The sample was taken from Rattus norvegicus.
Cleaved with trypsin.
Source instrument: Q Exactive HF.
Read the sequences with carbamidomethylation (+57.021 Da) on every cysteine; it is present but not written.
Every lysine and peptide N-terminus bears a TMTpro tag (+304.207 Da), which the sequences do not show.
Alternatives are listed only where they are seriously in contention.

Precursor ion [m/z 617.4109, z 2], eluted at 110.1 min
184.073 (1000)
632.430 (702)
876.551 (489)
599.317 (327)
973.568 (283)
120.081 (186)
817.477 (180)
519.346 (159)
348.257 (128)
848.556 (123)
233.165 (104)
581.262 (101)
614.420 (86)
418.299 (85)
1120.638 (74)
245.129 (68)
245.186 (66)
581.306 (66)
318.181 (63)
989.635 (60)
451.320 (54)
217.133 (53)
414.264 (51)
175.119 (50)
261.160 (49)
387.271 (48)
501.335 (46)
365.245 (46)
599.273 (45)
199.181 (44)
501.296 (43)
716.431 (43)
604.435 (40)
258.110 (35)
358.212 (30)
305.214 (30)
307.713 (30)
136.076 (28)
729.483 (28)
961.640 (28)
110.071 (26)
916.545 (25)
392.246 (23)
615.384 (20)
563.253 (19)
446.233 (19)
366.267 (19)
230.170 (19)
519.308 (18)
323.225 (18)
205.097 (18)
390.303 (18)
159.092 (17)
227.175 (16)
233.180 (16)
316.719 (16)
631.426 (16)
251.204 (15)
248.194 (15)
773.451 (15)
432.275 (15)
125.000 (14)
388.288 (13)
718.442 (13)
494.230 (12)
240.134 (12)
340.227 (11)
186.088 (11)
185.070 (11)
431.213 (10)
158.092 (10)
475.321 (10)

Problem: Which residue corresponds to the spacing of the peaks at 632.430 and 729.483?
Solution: The gap equals 97.053 and corresponds to proline (P), which has a residue mass of 97.053.

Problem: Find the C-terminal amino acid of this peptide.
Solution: Leucine or isoleucine (L/I).

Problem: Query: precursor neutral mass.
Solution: The calculation (m/z − 1.00728) × 2 returns 1232.807 Da.

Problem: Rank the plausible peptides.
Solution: LTLPFLLL
ID confidence: 0.90
Could also be: LTIPFLLI (0.10)
These differ only by I and L, which have the same mass.

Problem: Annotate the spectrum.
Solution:
- 120.081: immonium F
- 227.175: y2-H2O
- 245.186: y2
- 305.214: tag ion
- 358.212: internal LPF
- 390.303: a1
- 418.299: b1
- 501.335: b2-H2O
- 519.346: b2
- 604.435: a3
- 614.420: b3-H2O
- 632.430: b3
- 729.483: b4
- 848.556: a5
- 876.551: b5
- 961.640: a6
- 989.635: b6

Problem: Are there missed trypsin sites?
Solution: No site was missed.

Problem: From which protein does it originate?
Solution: Monoglyceride lipase (Mgll, Q8R431), residues 227 to 234 (other genes whose proteins hold it: 2).

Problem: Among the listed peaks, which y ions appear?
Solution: y2.

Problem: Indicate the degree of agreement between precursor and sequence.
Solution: The error is +0.3 ppm relative to the theoretical m/z of 617.4107.